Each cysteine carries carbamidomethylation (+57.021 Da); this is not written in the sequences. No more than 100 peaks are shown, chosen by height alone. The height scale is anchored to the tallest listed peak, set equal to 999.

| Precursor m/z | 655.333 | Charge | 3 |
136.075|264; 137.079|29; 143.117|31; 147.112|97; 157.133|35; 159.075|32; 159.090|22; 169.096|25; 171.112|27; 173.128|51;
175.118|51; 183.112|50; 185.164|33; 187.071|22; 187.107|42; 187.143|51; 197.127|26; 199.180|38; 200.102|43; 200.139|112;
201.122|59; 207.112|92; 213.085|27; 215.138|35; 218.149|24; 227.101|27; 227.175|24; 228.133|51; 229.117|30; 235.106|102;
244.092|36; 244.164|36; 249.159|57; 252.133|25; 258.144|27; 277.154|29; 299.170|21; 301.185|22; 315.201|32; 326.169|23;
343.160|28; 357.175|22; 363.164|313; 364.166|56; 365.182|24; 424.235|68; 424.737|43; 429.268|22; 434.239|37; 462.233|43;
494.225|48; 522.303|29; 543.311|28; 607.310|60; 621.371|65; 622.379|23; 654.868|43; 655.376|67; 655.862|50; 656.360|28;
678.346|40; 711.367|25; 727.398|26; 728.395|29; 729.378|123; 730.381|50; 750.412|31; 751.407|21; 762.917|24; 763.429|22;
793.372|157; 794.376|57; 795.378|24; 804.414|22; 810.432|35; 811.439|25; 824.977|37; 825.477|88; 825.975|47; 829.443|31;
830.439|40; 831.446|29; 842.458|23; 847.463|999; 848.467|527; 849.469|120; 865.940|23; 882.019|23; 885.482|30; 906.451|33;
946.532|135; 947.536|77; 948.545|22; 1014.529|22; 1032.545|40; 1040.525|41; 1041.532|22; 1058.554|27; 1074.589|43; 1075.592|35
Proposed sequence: VN(+0.98)QIGTLTETLDAIEM(+15.99)AK (0.70); else VNQ(+0.98)IGTLTETLDAIEM(+15.99)AK (0.30)
Peak assignments (top candidate):
793.372,y(7)
729.378,y(7)-CH4SO
200.139,y(2)-H2O
147.112,y(1)
607.310,y(5)
201.122,y(2)-NH3
794.376,y(7) 13C
730.381,y(7)-CH4SO 13C
494.225,y(4)
187.107,a(2)
1040.525,b(10)-H2O
678.346,y(6)
810.432,b(8)-H2O
906.451,y(8)
543.311,y(5)-CH4SO
343.160,b(3)
727.398,b(7)
811.439,b(8)-H2O 13C
365.182,y(3)
795.378,y(7) 13C2
218.149,y(2)
842.458,y(8)-CH4SO
301.185,y(3)-CH4SO
1041.532,b(10)-H2O 13C

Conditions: The peptides result from digestion with trypsin. Fragmentation: HCD; instrument: Q Exactive Plus.